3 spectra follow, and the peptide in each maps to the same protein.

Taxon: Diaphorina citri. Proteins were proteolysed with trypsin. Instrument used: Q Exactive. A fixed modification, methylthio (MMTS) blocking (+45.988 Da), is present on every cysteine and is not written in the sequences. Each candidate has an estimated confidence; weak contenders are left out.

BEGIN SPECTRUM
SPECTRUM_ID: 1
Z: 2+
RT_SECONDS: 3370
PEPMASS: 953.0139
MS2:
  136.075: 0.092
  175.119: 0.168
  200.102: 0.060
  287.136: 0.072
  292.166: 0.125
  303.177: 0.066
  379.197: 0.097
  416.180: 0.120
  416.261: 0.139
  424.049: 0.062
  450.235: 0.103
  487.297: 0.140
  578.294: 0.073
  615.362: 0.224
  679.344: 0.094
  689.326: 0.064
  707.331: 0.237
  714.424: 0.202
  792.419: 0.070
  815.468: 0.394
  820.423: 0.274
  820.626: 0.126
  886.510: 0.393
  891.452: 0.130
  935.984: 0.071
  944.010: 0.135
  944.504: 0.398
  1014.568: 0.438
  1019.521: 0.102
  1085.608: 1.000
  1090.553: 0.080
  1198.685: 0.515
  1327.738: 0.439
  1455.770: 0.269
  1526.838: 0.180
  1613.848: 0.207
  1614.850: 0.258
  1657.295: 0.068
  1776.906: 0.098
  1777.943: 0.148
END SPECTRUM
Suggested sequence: KYSAQEIAQATVQALQR
Match probability: 99%
Peak annotations:
y1	175.12
y2	303.18
y3	416.26
y4	487.30
y5	615.36
y6	714.42
y7	815.47
y8	886.51
y9	1014.57
y10	1085.61
y11	1198.69
y12	1327.74
y13	1455.77
y14	1526.84
y15	1613.85
y16	1776.91
b2	292.17
b3	379.20
b4	450.24
b5	578.29
b6	707.33
b7	820.42
b8	891.45
b9	1019.52
b10	1090.55
b6-H2O	689.33
a6	679.34
a7	792.42
precursor-H2O^2	944.01
precursor-NH3^2	944.50
AQ internal	200.10
SAQ internal	287.14
SAQE internal	416.18
imm. Y	136.08
y15 isotope	1614.85

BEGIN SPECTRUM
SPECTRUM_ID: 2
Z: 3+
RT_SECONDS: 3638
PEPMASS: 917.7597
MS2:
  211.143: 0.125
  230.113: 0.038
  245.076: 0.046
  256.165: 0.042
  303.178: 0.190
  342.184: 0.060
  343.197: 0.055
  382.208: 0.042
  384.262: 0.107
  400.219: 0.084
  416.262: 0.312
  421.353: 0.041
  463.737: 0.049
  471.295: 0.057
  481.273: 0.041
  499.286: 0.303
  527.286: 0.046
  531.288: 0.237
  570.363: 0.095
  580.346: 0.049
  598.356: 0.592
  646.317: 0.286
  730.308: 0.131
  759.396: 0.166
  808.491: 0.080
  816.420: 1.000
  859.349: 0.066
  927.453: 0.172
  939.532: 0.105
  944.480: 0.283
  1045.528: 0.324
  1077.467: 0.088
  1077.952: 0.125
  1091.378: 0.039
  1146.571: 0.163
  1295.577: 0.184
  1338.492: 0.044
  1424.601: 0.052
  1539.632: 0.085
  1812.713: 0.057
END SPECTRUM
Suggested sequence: VDKGVVPLMGSEDECTTQGLDDLGAR
Match probability: 99%
Peak annotations:
y3	303.18
y4	416.26
y5	531.29
y6	646.32
y7	759.40
y8	816.42
y9	944.48
y10	1045.53
y11	1146.57
y12	1295.58
y13	1424.60
y14	1539.63
y20^2	1077.47
b3	343.20
b4	400.22
b5	499.29
b6	598.36
b8	808.49
b9	939.53
y9-NH3	927.45
y9-H2O^2	463.74
b4-H2O	382.21
b5-H2O	481.27
b6-H2O	580.35
a5	471.30
a6	570.36
PL internal	211.14
TQ internal	230.11
ED internal	245.08
GVV internal	256.17
PLM internal	342.18
KGVV internal	384.26

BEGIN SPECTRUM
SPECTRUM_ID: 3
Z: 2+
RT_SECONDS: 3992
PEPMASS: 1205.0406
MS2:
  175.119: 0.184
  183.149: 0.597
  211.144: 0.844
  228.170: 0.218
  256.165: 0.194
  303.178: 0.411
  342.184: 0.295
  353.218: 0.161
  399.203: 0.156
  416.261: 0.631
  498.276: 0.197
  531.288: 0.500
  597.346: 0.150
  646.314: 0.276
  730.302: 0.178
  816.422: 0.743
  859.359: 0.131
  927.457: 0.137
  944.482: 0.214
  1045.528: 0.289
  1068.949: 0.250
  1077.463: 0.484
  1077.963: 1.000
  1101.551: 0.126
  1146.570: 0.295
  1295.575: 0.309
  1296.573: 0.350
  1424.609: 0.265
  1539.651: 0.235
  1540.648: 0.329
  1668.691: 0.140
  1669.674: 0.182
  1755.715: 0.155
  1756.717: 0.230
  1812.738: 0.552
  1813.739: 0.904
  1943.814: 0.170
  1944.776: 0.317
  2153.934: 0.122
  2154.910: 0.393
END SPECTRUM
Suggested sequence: GVVPLMGSEDECTTQGLDDLGAR
Match probability: 99%
Peak annotations:
y1	175.12
y3	303.18
y4	416.26
y5	531.29
y6	646.31
y8	816.42
y9	944.48
y10	1045.53
y11	1146.57
y12	1295.58
y13	1424.61
y14	1539.65
y15	1668.69
y16	1755.72
y17	1812.74
y20	2153.93
y20^2	1077.46
b3	256.17
b4	353.22
b6	597.35
y9-NH3	927.46
y20-NH3^2	1068.95
a3	228.17
PL-CO internal	183.15
PL internal	211.14
PLM internal	342.18
PLMG internal	399.20
y20^2 isotope	1077.96
y12 isotope	1296.57
y14 isotope	1540.65
y16 isotope	1756.72
y17 isotope	1813.74

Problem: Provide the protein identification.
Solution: Fructose-bisphosphate aldolase (LOC103518844, A0A1S3DJC1).

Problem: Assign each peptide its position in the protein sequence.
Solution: VDKGVVPLMGSEDECTTQGLDDLGAR (80-105), GVVPLMGSEDECTTQGLDDLGAR (83-105), KYSAQEIAQATVQALQR (214-230).

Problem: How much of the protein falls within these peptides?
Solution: The peptides cover 43 of the 243 residues, i.e. 18%.